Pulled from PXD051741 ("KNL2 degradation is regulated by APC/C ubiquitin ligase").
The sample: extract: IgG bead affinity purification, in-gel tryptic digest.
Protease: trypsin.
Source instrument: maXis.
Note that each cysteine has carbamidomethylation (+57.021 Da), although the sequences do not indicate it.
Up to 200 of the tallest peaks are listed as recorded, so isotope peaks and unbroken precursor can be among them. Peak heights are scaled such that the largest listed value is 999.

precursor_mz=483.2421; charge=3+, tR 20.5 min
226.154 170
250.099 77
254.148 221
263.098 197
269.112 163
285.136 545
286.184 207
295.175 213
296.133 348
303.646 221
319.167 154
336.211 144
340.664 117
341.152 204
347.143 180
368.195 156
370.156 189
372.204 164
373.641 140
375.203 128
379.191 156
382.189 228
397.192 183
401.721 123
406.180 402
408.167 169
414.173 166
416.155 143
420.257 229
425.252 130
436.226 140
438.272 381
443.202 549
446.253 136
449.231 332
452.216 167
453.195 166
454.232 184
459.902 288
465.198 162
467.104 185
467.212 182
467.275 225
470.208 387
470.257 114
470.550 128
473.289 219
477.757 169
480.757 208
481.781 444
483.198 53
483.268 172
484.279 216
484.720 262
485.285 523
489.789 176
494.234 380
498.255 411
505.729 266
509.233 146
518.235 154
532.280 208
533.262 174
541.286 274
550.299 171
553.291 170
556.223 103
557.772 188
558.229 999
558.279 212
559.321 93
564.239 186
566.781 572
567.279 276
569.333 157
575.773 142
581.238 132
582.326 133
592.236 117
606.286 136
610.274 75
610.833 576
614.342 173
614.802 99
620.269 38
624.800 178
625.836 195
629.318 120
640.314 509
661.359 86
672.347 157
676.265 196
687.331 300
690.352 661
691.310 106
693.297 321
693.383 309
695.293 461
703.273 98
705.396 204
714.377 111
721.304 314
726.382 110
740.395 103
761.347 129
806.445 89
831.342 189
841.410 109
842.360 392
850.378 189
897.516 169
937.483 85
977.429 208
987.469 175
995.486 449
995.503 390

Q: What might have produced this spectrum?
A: {"APFHGTFHDYKK": "99%"}

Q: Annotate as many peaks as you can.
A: 438.272 -> y3 +YKK | 553.291 -> y4 +D | 690.352 -> y5 +H | 995.486 -> y8 +GTF | 498.255 -> y8^2 | 566.781 -> y9^2 +H | 640.314 -> y10^2 +F | 505.729 -> b9^2 | 420.257 -> y3-H2O | 672.347 -> y5-H2O | 557.772 -> y9-H2O^2 | 558.279 -> y9-H2O^2 isotope | 567.279 -> y9^2 isotope